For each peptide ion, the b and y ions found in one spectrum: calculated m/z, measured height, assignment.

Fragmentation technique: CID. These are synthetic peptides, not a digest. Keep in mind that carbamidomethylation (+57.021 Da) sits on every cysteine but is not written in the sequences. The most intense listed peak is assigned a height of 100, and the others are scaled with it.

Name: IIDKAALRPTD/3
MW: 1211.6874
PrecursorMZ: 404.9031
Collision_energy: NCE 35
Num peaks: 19
134.04 2 y1
227.18 8 b2
301.17 1 y5^2+
306.69 2 b6^2+
332.15 3 y3
336.69 1 y6^2+
363.23 2 b7^2+
372.21 1 y7^2+
436.25 3 y8^2+
441.28 4 b8^2+
488.25 4 y4
493.77 100 y9^2+
540.33 14 b10^2+
541.33 6 b5
550.31 47 y10^2+
601.33 4 y5
612.37 2 b6
672.37 2 y6
743.40 3 y7

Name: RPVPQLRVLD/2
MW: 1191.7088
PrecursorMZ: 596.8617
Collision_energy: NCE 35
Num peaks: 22
247.13 2 y2
254.16 4 b2
308.19 1 y5^2+
346.20 2 y3
353.23 10 b3
420.75 8 y7^2+
424.27 41 b7^2+
450.28 5 b4
470.28 2 y8^2+
473.80 40 b8^2+
502.30 7 y4
518.81 6 y9^2+
530.34 100 b9^2+
578.34 84 b5
615.38 6 y5
691.42 9 b6
743.44 3 y6
840.49 25 y7
847.53 1 b7
939.56 7 y8
946.59 4 b8
1036.61 47 y9

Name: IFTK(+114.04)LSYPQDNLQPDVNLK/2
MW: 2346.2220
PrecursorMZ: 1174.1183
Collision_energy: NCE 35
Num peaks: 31
374.24 2 y3
473.31 7 y4
588.34 2 y5
604.35 4 b4
685.39 43 y6
690.86 1 y12^2+
717.43 10 b5
804.46 6 b6
813.45 2 y7
926.53 3 y8
967.52 42 b7
993.52 2 y16^2+
1040.57 14 y9
1044.04 4 y17^2+
1044.52 2 b17^2+
1064.58 1 b8
1101.07 3 b18^2+
1117.58 5 y18^2+
1155.60 7 y10
1192.64 1 b9
1283.66 1 y11
1307.66 6 b10
1380.71 100 y12
1421.71 2 b11
1534.79 7 b12
1543.78 17 y13
1630.81 24 y14
1662.85 35 b13
1743.89 8 y15
1874.93 3 b15
1974.00 5 b16

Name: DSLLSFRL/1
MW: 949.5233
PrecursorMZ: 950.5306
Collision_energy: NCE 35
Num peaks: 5
522.30 1 y4
635.39 1 y5
748.47 2 y6
819.44 12 b7
835.50 100 y7

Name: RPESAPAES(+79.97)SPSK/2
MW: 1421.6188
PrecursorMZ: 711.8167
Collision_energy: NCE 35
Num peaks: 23
234.14 5 y2
254.16 100 b2
331.20 39 y3
383.20 20 b3
418.23 47 y4
419.71 7 b8^2+
470.24 25 b4
541.27 78 b5
546.72 1 b10^2+
585.23 16 y5
633.77 16 y12^2+
638.33 4 b6
638.76 4 b12^2+
785.31 8 y7
838.41 42 b8
882.36 48 y8
953.40 6 y9
1005.40 4 b9
1040.43 40 y10
1092.44 6 b10
1169.47 50 y11
1266.52 3 y12
1276.52 3 b12

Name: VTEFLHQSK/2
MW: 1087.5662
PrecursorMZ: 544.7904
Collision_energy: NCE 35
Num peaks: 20
201.12 11 b2
234.14 11 y2
330.17 7 b3
362.20 26 y3
364.19 26 b6^2+
380.21 7 y6^2+
428.22 11 b7^2+
444.73 70 y7^2+
471.74 7 b8^2+
477.23 22 b4
495.26 100 y8^2+
499.26 74 y4
590.32 11 b5
612.35 33 y5
727.38 30 b6
759.41 59 y6
855.44 11 b7
888.46 67 y7
942.47 19 b8
989.51 7 y8

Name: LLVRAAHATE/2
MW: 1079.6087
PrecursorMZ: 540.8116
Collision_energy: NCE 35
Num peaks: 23
227.18 4 b2
249.11 18 y2
264.62 4 y5^2+
277.19 37 b5^2+
312.71 1 b6^2+
320.15 5 y3
326.24 1 b3
378.19 2 y7^2+
381.24 45 b7^2+
416.76 71 b8^2+
427.73 8 y8^2+
457.20 13 y4
467.29 100 b9^2+
482.34 13 b4
484.27 8 y9^2+
528.24 4 y5
553.38 3 b5
599.28 3 y6
624.42 28 b6
755.38 5 y7
761.48 41 b7
832.52 33 b8
854.45 11 y8

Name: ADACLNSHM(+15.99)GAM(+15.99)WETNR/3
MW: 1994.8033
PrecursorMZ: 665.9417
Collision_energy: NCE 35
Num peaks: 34
258.11 10 b3
289.16 2 y2
353.17 4 y5^2+
390.21 17 y3
418.14 8 b4
426.69 10 y6^2+
435.18 4 b8^2+
462.21 4 y7^2+
508.70 2 b9^2+
519.25 19 y4
531.22 21 b5
537.21 13 b10^2+
564.23 17 y9^2+
572.73 13 b11^2+
632.76 27 y10^2+
645.27 42 b6
646.25 46 b12^2+
676.28 19 y11^2+
705.33 31 y5
732.30 4 b7
733.30 100 y12^2+
739.29 12 b13^2+
789.84 71 y13^2+
803.81 13 b14^2+
852.37 17 y6
854.33 8 b15^2+
869.36 44 b8
905.38 29 y15^2+
911.35 4 b16^2+
962.89 6 y16^2+
980.43 6 y8
1127.46 4 y9
1144.45 8 b11
1291.49 2 b12

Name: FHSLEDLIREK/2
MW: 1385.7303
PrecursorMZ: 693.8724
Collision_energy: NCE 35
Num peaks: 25
276.16 5 y2
285.13 55 b2
372.17 15 b3
387.23 10 y6^2+
432.26 30 y3
451.75 15 y7^2+
478.25 10 b8^2+
485.25 10 b4
508.29 10 y8^2+
545.34 30 y4
551.81 20 y9^2+
556.30 20 b9^2+
614.29 25 b5
620.82 80 b10^2+
658.42 75 y5
729.32 25 b6
773.45 25 y6
842.40 20 b7
902.49 25 y7
955.49 15 b8
1015.58 25 y8
1102.61 100 y9
1111.59 15 b9
1239.67 15 y10
1240.63 25 b10

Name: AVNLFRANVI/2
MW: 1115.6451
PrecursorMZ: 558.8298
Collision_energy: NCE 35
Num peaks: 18
171.11 1 b2
231.17 4 y2
285.16 6 b3
345.21 1 y3
398.24 7 b4
416.25 2 y4
443.75 12 b8^2+
473.78 9 y8^2+
493.28 100 b9^2+
545.31 2 b5
572.35 6 y5
701.41 6 b6
719.42 18 y6
772.45 5 b7
832.50 4 y7
886.49 16 b8
946.55 10 y8
985.56 9 b9

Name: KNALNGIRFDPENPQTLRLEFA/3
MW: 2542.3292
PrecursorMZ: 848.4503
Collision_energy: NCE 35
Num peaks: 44
427.27 1 b4
434.26 2 b8^2+
479.25 1 y4
489.27 2 y8^2+
537.80 11 y9^2+
541.31 3 b5
565.31 84 b10^2+
594.82 2 y10^2+
598.33 3 b6
613.84 4 b11^2+
635.35 6 y5
659.34 1 y11^2+
678.36 11 b12^2+
707.87 16 y12^2+
711.41 5 b7
735.38 25 b13^2+
748.44 7 y6
765.38 5 y13^2+
783.90 7 b14^2+
838.92 10 y14^2+
849.48 1 y7
867.52 1 b8
898.46 4 b16^2+
916.97 7 y15^2+
955.00 5 b17^2+
973.51 3 y16^2+
977.54 6 y8
1002.02 38 y17^2+
1014.58 4 b9
1033.05 5 b18^2+
1059.04 28 y18^2+
1074.59 35 y9
1089.59 6 b19^2+
1115.58 19 y19^2+
1129.61 26 b10
1151.10 38 y20^2+
1154.11 10 b20^2+
1188.64 12 y10
1208.12 100 y21^2+
1226.66 1 b11
1227.65 3 b21^2+
1355.71 3 b12
1414.73 72 y12
1469.75 4 b13